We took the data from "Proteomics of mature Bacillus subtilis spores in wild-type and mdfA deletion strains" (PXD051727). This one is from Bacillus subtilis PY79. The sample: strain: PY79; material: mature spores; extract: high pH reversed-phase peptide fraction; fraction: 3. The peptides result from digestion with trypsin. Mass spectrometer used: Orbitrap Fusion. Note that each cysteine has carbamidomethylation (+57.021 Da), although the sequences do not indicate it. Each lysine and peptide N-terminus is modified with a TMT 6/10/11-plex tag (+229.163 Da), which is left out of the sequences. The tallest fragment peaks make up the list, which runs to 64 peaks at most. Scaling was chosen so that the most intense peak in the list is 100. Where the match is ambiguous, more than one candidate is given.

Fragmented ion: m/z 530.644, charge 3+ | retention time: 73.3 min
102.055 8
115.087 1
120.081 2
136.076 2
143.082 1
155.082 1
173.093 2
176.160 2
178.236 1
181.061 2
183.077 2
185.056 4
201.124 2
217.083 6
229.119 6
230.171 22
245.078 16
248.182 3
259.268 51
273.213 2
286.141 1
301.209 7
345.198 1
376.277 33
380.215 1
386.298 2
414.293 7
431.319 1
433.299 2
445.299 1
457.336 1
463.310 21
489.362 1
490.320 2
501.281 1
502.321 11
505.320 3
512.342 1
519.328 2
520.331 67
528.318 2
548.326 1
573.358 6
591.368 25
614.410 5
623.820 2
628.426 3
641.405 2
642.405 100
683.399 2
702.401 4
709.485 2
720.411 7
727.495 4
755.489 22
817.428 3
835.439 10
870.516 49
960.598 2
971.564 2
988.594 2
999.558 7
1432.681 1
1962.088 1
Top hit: AIDLIDEAGSK
Confidence: 75%
Alternatives: AIDLLDEAGSK, probability 25%
Observed mass: 1588.910 Da
Ions assigned (first sequence): [(376.277, "y1"), (463.310, "y2"), (520.331, "y3"), (591.368, "y4"), (720.411, "y5"), (835.439, "y6"), (301.209, "b1"), (414.293, "b2"), (642.405, "b4"), (755.489, "b5"), (870.516, "b6"), (999.558, "b7"), (445.299, "y2-H2O"), (502.321, "y3-H2O"), (573.358, "y4-H2O"), (702.401, "y5-H2O"), (817.428, "y6-H2O"), (273.213, "a1"), (386.298, "a2"), (614.410, "a4"), (727.495, "a5"), (971.564, "a7"), (201.124, "int ID-CO"), (217.083, "int DE-CO"), (229.119, "int ID"), (245.078, "int DE"), (102.055, "imm. E"), (230.171, "whole tag")]